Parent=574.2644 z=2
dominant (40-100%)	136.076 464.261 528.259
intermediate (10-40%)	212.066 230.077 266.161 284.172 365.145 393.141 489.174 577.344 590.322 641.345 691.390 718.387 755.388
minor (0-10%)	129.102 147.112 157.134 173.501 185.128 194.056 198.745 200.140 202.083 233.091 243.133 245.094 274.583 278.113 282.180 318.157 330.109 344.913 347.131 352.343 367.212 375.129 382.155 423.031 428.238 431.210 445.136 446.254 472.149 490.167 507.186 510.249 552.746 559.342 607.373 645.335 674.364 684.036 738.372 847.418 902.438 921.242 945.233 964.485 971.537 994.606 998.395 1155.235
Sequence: (+27.99)-SNYNLPM(+15.99)HK (prob. 0.85)
Chemical formula: C49H74N14O16S; Monoisotopic mass: 1146.5128 Da; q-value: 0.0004; Neutral mass: 1146.514 Da; Stretches of unproven order: S1-N2
Interpreted peaks: {"immonium Y": 136.076, "y4": 528.259, "y4-64": 464.261, "y2": 284.172, "b3": 393.141, "y6": 755.388, "a3": 365.145, "b2": 230.077, "y6-64": 691.390, "y5": 641.345, "y2-18": 266.161, "y5-64": 577.344, "b4-18": 489.174, "b2-18": 212.066, "internal NY": 278.113, "y4-18": 510.249, "b4": 507.186, "internal PM(+15.99)H": 382.155, "b3-18": 375.129, "y1": 147.112, "y3": 431.210, "y3-64": 367.212, "internal PM(+15.99)": 245.094, "a2": 202.083, "y1-18": 129.102}

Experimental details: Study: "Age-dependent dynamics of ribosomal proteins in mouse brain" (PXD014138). The sample was sourced from Mus musculus. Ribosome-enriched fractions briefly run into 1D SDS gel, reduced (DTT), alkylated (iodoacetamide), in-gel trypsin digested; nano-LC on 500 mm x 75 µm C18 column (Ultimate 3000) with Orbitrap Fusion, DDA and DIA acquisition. The sample: strain: CD-1 IGS. Digestion enzyme: trypsin. Analysis was carried out on Orbitrap Fusion.